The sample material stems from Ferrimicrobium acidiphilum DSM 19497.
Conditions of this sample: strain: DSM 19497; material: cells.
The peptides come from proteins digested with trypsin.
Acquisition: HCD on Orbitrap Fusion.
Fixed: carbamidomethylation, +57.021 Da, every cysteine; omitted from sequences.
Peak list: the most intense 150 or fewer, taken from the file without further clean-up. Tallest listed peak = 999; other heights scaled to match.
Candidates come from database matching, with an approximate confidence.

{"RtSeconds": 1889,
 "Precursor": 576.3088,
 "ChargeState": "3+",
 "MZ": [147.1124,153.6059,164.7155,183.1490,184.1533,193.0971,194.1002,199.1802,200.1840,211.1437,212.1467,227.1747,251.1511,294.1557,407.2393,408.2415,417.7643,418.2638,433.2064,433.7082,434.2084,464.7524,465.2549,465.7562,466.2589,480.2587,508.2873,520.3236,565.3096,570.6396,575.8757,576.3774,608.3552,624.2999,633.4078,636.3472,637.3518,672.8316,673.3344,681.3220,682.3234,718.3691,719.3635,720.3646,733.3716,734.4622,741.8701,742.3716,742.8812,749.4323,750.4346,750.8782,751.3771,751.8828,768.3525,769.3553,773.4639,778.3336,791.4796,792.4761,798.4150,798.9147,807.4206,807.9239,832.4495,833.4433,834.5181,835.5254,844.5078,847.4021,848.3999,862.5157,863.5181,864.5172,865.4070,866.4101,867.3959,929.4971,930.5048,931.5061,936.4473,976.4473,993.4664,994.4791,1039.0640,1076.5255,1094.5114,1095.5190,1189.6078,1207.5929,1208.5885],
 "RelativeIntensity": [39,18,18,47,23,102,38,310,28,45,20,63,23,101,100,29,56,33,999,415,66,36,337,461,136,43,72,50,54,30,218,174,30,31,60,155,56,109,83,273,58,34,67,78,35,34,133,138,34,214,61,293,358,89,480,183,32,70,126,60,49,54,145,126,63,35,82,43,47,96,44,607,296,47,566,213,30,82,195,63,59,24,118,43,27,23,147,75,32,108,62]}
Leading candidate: LIGVHLTGAPSGW[Dioxidation]TSAK
Reliability: 85%
Formula: C77H123N21O24 | Calculated monoisotopic mass: 1725.9050 Da | Matched intensity: 70% | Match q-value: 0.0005 | Source protein: aconitate hydratase (acoA3, A0A0D8FRU2) | Residues: 201-217 | Measured neutral mass: 1725.905 Da
Interpreted peaks:
mz,ion
147.1124,y1
199.1802,a2
200.1840,a2 isotope
227.1747,b2
251.1511,int(HL)
294.1557,int(GVH)
407.2393,int(IGVH)
408.2415,int(IGVH) isotope
433.2064,y8 2+
433.7082,y8 2+ isotope
434.2084,y8 2+ 2nd isotope
520.3236,b5
570.6396,precursor-NH3 3+
624.2999,y5
633.4078,b6
672.8316,y13 2+
673.3344,y13 2+ isotope
681.3220,y6
682.3234,y6 isotope
734.4622,b7
741.8701,y15-H2O 2+
742.3716,y15-H2O 2+ isotope
750.8782,y15 2+
751.3771,y15 2+ isotope
751.8828,y15 2+ 2nd isotope
768.3525,y7
769.3553,y7 isotope
773.4639,b8-H2O
791.4796,b8
792.4761,b8 isotope
798.4150,y16-H2O 2+
798.9147,y16-H2O 2+ isotope
807.4206,y16 2+
807.9239,y16 2+ isotope
834.5181,a9
835.5254,a9 isotope
844.5078,b9-H2O
847.4021,y8-H2O
848.3999,y8-H2O isotope
862.5157,b9
863.5181,b9 isotope
864.5172,b9 2nd isotope
865.4070,y8
866.4101,y8 isotope
936.4473,y9
976.4473,y10-NH3
993.4664,y10
1094.5114,y11
1095.5190,y11 isotope
1207.5929,y12
1208.5885,y12 isotope